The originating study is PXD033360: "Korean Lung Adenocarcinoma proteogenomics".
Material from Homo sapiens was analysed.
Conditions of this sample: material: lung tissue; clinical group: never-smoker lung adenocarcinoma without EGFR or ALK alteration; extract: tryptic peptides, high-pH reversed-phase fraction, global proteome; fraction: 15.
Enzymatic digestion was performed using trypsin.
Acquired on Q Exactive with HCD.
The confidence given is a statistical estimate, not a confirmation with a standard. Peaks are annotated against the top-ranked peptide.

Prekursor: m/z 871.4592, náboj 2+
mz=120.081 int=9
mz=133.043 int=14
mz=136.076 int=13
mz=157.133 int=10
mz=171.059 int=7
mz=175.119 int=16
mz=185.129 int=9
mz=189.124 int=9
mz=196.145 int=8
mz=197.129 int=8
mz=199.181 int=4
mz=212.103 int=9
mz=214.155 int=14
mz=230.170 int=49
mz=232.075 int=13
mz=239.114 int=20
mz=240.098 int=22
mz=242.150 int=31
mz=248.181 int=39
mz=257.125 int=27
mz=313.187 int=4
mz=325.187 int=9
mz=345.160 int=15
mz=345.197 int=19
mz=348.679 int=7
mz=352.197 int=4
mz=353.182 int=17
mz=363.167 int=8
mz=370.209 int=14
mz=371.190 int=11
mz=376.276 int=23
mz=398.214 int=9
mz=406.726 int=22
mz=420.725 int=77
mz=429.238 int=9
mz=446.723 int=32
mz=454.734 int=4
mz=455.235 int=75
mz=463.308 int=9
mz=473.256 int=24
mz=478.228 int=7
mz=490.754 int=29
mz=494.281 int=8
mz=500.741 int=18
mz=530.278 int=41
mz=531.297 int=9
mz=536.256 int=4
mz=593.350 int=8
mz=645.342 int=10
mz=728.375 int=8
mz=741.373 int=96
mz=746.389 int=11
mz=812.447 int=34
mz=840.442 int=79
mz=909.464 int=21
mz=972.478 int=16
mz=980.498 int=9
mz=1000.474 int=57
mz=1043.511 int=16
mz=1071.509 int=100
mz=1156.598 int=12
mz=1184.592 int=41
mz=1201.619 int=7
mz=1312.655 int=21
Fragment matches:
immonium C(cam) 133.043
y2 189.124
tag ion 230.170
int ALQ 313.187
int C[Carbamidomethyl]AL 345.160
b1 345.197
int LQQ 370.209
b2 473.256
b3 530.278
b5 741.373
a6 812.447
b6 840.442
a7 972.478
b7 1000.474
a8 1043.511
b8 1071.509
a9 1156.598
b9 1184.592
b10 1312.655
Interpretation: [TMT6plex]-DQGPNVC[Carbamidomethyl]ALQQILG
Estimated confidence: almost certain, 99%
Close rivals: none in contention
Modifications: a TMT 6/10/11-plex tag on the N-terminus and carbamidomethylation on C7
Mass error: +0.4 ppm
Share of listed intensity explained: 48%
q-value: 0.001
Protein: Periostin (POSTN, Q15063)
Residues: 38-51
Measured neutral mass: 1740.904 Da
Cleavage: one end was not made by the enzyme
Residues the ladder does not order: P4-N5, Q11-I12, L13-G14